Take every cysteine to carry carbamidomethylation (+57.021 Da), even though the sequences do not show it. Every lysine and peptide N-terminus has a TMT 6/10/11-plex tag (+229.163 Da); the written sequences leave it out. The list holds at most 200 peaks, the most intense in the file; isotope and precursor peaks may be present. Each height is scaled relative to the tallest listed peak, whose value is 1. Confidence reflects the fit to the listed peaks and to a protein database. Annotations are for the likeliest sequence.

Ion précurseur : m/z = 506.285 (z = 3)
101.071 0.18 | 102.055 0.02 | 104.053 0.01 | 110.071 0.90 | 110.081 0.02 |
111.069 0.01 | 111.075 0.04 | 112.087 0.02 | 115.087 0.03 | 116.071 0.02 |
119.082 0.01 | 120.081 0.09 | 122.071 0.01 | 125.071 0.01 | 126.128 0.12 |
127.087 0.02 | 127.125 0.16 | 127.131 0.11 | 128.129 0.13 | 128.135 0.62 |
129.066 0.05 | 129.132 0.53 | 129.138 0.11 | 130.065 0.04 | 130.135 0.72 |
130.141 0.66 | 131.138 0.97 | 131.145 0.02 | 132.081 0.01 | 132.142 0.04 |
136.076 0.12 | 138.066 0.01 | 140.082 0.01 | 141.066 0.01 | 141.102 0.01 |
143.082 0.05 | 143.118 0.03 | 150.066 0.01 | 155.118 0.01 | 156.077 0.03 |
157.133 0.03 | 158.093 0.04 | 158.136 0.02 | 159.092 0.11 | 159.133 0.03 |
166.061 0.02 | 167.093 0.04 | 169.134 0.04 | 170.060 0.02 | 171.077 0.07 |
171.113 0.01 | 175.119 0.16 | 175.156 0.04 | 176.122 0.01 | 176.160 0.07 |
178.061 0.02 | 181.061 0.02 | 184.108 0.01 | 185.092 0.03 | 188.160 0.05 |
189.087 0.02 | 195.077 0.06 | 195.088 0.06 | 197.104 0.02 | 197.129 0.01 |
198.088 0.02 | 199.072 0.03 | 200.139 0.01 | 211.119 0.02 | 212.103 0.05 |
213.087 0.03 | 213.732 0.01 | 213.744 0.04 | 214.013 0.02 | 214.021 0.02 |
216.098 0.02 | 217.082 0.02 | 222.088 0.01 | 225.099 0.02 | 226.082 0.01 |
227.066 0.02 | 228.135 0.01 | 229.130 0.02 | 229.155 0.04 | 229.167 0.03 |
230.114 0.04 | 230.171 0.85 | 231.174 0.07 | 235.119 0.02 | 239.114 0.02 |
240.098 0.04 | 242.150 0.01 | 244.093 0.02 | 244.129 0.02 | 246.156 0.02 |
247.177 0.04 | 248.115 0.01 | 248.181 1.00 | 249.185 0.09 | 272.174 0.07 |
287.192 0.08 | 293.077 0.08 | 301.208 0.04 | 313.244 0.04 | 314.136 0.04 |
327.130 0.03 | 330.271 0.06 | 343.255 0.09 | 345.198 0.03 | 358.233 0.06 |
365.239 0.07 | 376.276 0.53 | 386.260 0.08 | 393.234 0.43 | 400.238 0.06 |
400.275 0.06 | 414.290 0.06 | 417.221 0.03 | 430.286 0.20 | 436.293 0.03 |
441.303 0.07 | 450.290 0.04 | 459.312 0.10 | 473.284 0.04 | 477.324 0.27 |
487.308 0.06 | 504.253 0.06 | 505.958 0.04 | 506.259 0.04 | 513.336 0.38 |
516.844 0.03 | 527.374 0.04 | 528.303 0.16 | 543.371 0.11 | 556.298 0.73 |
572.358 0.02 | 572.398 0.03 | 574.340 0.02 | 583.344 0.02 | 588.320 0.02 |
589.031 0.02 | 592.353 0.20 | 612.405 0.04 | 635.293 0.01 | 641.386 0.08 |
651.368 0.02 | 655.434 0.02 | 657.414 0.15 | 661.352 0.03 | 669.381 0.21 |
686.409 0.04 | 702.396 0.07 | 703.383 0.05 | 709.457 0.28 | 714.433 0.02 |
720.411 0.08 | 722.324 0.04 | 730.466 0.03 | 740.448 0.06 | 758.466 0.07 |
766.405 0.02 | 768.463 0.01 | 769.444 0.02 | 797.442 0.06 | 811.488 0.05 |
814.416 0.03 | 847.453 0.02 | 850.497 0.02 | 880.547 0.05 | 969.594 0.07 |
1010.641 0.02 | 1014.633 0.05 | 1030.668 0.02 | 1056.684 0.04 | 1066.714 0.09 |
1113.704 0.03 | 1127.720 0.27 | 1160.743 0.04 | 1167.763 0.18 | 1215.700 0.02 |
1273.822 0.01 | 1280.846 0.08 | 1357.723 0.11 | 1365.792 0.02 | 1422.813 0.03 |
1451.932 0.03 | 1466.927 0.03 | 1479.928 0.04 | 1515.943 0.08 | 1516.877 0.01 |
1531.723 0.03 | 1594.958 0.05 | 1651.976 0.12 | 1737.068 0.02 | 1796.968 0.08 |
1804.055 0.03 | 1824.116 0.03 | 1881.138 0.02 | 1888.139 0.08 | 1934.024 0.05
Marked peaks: 131.138 = reporter, 230.171 = cleaved tag, 556.298 = b2, 130.135 = reporter, 130.141 = reporter, 128.135 = reporter, 129.132 = reporter, 376.276 = y1, 393.234 = b1, 477.324 = y2, 669.381 = b3, 592.353 = y3, 101.071 = immonium Q, 528.303 = a2, 127.125 = reporter, 128.129 = reporter, 136.076 = immonium Y, 126.128 = reporter, 127.131 = reporter, 129.138 = reporter, 459.312 = y2-H2O, 641.386 = a3, 720.411 = y4, 365.239 = a1, 702.396 = y4-H2O, 231.174 = cleaved tag isotope, 797.442 = b4, 703.383 = y4-NH3, 132.142 = reporter isotope, 131.145 = reporter, 769.444 = a4, 574.340 = y3-H2O, 651.368 = b3-H2O
Proposed sequence: YYIQQDTK - confident
Formula: C64[13C]8H111N13[15N]2O20
Theoretical neutral mass: 1515.8339 Da
Intensity explained: 48%
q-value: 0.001
Termini: one end was not made by the enzyme
Order not fixed by the main ion series: none

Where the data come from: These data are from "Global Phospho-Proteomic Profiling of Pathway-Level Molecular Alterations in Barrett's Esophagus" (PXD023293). Source organism: Homo sapiens. Sample details: material: esophageal biopsy; multiplexed: Barrett's esophagus, paired adjacent normal and non-Barrett's control biopsies. The digesting enzyme was trypsin. Measured on Q Exactive HF-X. Where isotope peaks gave a fragment's charge, it was converted to its singly charged m/z.